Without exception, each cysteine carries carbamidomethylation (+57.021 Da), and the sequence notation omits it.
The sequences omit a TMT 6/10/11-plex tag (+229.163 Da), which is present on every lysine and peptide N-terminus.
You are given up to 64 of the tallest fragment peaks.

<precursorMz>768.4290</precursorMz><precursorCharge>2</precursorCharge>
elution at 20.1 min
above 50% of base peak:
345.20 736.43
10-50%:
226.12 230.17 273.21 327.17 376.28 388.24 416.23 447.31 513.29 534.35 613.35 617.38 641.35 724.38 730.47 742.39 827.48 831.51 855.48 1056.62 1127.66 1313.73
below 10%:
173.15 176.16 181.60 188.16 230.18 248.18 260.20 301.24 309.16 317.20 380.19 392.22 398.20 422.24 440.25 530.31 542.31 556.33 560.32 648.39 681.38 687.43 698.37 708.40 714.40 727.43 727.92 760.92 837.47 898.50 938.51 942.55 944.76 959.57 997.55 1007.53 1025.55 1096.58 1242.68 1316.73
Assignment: DAPQTIM[Oxidation]SAK
Est. probability: 99%
Modifications: oxidation on M7
Molecular formula: C60[13C]8H116N14[15N]2O21S
Calculated monoisotopic mass: 1534.8431 Da
Precursor error: +0.2 ppm
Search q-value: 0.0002
Precursor neutral mass: 1534.843 Da
Order not fixed by the main ion series: none
Annotation:
y1 +K	376.28
y2 +A	447.31
y3 +S	534.35
y4 +M[Oxidation]	681.38
b1 +D	345.20
b2 +A	416.23
b3 +P	513.29
b4 +Q	641.35
b5 +T	742.39
b6 +I	855.48
y4-CH4SO	617.38
y5-CH4SO	730.47
y6-CH4SO	831.51
y7-CH4SO	959.57
y8-CH4SO	1056.62
y9-CH4SO	1127.66
b5-H2O	724.38
b6-H2O	837.47
b7-CH4SO	938.51
b8-CH4SO	1025.55
b9-CH4SO	1096.58
a1	317.20
a2	388.24
a4	613.35
a6	827.48
parent-CH4SO++	736.43
internal PQT-H2O	309.16
internal PQT	327.17
internal APQT	398.20
internal PQTI	440.25
intact tag	230.17

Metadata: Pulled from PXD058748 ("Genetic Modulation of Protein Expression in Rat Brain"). Species of origin: Rattus norvegicus. Experimental condition: material: whole brain. Enzyme: trypsin. Recorded with HCD fragmentation (instrument: Orbitrap Fusion).